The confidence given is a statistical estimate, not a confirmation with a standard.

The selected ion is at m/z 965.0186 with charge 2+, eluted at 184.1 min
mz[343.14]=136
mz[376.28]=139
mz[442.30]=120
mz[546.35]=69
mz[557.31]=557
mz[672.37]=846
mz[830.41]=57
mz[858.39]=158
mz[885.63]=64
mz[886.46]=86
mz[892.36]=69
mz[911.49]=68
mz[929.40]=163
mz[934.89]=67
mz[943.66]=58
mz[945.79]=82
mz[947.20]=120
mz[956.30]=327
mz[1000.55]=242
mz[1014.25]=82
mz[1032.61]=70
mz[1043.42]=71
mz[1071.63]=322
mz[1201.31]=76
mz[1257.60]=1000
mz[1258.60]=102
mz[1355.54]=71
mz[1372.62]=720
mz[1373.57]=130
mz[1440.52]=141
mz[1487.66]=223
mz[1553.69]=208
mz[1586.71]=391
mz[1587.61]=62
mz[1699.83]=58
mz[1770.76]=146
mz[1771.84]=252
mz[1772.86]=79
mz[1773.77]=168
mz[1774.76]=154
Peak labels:
376.28  y1
546.35  y3
886.46  y6
1000.55  y7
1071.63  y8
1257.60  y9
1372.62  y10
1487.66  y11
1586.71  y12
343.14  b1
442.30  b2
557.31  b3
672.37  b4
858.39  b5
929.40  b6
1043.42  b7
1440.52  b11
1553.69  b12
911.49  b6-H2O
830.41  a5
956.30  prec-H2O²⁺
1258.60  y9+i
1373.57  y10+i
1587.61  y12+i
Putative IDs:
1. (+229.16)-IVDDWAND(-18.01)GWGLK(+229.16): 85%
Modifications: a TMT 6/10/11-plex tag on the N-terminus, dehydration on D8 and a TMT 6/10/11-plex tag on K13 | Formula: C84[13C]8H135N19[15N]2O24 | Intensity explained: 80% | Backbone bonds with an ion: 10 of 12 | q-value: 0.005 | Protein match: Calnexin (CANX, P27824) | Protein positions: 446-458 | Stretches of unproven order: D8-W10

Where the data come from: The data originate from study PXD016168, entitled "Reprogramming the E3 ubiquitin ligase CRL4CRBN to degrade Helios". Sample species: Homo sapiens. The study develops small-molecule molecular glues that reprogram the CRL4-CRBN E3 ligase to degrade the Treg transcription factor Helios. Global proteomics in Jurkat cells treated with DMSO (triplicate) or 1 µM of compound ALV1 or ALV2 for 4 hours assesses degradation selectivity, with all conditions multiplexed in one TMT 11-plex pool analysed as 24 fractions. Sample details: run type: fraction series; strain: Jurkat; material: cells; health: T-cell acute lymphoblastic leukemia cell line; time: 4 hours; tmt channels: vehicle (DMSO) x3, ALV1 1 µM, ALV2 1 µM; fraction: 1. Digested with trypsin. The fragmentation method was CID, and the measurements were made on Orbitrap Fusion Lumos. Low-resolution MS/MS; allow 0.5 m/z on fragment masses.